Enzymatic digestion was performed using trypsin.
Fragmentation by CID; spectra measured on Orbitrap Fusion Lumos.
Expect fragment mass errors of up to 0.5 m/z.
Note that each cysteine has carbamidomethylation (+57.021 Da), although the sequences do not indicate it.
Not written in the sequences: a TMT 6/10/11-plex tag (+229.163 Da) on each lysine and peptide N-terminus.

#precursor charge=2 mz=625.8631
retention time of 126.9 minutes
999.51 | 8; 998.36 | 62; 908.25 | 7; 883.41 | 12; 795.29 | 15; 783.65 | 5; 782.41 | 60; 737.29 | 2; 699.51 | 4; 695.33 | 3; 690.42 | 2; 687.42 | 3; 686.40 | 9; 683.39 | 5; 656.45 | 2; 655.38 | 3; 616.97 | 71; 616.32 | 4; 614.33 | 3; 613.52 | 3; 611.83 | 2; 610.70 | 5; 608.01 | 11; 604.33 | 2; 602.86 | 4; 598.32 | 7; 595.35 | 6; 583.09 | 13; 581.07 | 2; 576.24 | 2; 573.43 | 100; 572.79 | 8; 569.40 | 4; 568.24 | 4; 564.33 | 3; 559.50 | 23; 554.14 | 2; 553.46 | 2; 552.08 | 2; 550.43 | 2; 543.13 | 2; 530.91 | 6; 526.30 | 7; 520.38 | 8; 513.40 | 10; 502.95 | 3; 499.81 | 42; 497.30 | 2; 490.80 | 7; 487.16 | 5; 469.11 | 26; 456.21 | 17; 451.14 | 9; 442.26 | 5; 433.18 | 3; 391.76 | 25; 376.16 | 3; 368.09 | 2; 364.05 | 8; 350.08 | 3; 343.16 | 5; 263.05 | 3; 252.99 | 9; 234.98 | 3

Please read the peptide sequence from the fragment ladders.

The precursor at m/z 625.8631, charge 2+, has a neutral mass of 1249.712 Da.

Reading from the C-terminal end, the y series starts at water plus a proton (19.018):
y2 252.99: +233.97 = maybe A + Y, or F + S, or H + P, or M(+15.99) + S; order not shown
y3 368.09: +115.10 = D
y4 469.11: +101.02 = T
y5 568.24: +99.13 = V
y(n) 795.29: +227.05 = maybe A + R, or L/I + N, or Q + V; order not shown
From the end of the y ladder to the whole peptide (MH+): 455.43 = maybe E + P, or L/I + L/I, after taking off the terminal +229.16; order not shown

b ions, from the N-terminus, starting at a proton (1.007):
b1 343.16: +342.15 = L/I with the terminal +229.16
b2 456.21: +113.05 = L/I
b3 513.40: +57.19 = G
b5 683.39: +169.99 = maybe A + V, or G + L/I; order not shown
b6 782.41: +99.02 = V
b7 883.41: +101.00 = T
b8 998.36: +114.95 = D
Step from the final b ion to the whole peptide (MH+ - H2O): 234.35 = maybe A + Y, or F + S, or H + P, or M(+15.99) + S; order not shown

The steps fix LLG{169.99}VTD{233.97}, where a mass stands for residues that they leave open. L is written for L/I.

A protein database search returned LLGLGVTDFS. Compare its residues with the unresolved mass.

169.99: LG, 170.106 by calculation
233.97: FS, 234.100 by calculation
Whole peptide: calculated 1249.712 Da, measured 1249.712.

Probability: 0.99
Peak assignments: y2-H2O at 234.98; y2 at 252.99; b1 at 343.16; y3-H2O at 350.08; y3 at 368.09; y4-H2O at 451.14; b2 at 456.21; y4 at 469.11; b3 at 513.40; y5 at 568.24; a4 at 598.32; p-H2O++ at 616.97; a5 at 655.38; b5 at 683.39; b6 at 782.41; y8 at 795.29; b7 at 883.41; b8 at 998.36; b8 M+1 at 999.51